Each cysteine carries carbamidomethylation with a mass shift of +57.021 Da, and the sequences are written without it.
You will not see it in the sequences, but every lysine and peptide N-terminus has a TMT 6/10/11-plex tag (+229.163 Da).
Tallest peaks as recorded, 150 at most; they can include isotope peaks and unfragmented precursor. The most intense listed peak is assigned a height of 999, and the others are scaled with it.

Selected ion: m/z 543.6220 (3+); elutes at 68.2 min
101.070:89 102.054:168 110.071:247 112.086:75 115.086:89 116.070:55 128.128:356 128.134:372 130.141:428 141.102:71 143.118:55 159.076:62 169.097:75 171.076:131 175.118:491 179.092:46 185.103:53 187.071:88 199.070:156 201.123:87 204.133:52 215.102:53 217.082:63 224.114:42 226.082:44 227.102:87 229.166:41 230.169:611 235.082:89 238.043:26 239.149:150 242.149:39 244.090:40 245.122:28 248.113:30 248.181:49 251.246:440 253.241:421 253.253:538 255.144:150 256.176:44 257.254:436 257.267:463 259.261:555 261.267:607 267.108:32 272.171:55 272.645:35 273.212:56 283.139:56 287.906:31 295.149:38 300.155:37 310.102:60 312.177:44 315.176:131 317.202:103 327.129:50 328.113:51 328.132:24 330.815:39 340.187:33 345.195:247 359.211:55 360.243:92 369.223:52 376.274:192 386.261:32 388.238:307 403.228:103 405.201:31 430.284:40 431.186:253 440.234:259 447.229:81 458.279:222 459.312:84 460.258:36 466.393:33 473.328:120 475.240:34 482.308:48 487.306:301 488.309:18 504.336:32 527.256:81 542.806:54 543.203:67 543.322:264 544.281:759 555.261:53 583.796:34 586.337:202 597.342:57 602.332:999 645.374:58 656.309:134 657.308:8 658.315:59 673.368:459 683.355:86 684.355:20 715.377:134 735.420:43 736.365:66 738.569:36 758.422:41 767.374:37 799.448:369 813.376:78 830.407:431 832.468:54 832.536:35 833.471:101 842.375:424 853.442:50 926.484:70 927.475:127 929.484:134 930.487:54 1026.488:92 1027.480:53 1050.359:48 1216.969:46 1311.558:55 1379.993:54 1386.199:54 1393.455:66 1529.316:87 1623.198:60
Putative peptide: DLQEDVRPANSR
Probability correct: 0.99
Chemical formula: C64[13C]4H114N21[15N]O24
Error: -2.4 ppm
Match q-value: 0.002
Protein: RRM domain-containing protein (MGAL_10B062529, A0A8B6EXY4)
Position in protein: 13-24
Species: Mytilus galloprovincialis
Precursor neutral mass: 1627.844 Da
Ions assigned:
- 175.12: y1
- 447.23: y4
- 272.65: y5 2+
- 799.45: y7
- 345.20: b1
- 458.28: b2
- 586.34: b3
- 715.38: b4
- 830.41: b5
- 245.12: y2-NH3
- 527.26: y5-NH3
- 683.36: y6-NH3
- 1026.49: y9-NH3
- 813.38: b5-NH3
- 317.20: a1
- 430.28: a2
- 101.07: imm Q
- 102.05: imm E
- 112.09: imm R-NH3
- 230.17: cleaved tag
- 128.13: tag reporter
- 128.13: tag reporter
- 130.14: tag reporter
- 684.36: y6-NH3 isotope

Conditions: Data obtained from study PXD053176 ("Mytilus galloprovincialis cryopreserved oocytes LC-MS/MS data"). Sampled organism(s): Mytilus galloprovincialis. The enzyme used for digestion was trypsin. The instrument was LTQ Orbitrap Elite.